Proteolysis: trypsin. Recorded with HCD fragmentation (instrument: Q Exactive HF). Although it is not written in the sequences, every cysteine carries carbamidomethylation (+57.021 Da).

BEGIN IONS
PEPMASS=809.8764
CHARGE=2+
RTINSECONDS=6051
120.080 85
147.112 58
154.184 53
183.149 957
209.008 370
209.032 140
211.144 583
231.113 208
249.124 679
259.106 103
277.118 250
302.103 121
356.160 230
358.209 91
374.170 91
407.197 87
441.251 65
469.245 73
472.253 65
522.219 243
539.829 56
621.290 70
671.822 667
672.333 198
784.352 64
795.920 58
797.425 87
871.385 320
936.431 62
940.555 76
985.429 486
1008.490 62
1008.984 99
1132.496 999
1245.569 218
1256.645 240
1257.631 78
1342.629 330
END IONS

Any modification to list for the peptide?
Negative.

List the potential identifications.
EFPIFNSYVDMEK (99%)

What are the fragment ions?
immonium F 120.08, y1+ 147.11, internal-PI-CO 183.15, internal-PI 211.14, a2+ 249.12, b2-H2O+ 259.11, b2+ 277.12, b3-H2O+ 356.16, internal-FPI 358.21, b3+ 374.17, y3+ 407.20, b4-H2O+ 469.25, internal-PIFN 472.25, y4+ 522.22, y5+ 621.29, y11++ 671.82, y6+ 784.35, y7+ 871.39, y8+ 985.43, y9+ 1132.50, y10+ 1245.57, y11+ 1342.63

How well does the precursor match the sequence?
The calculated m/z is 809.8765, so the error is -0.2 ppm.

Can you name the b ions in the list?
b2 and b3.

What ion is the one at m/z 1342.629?
m/z 1342.629: y11+, the last 11 residues (PIFNSYVDMEK), charge 1+.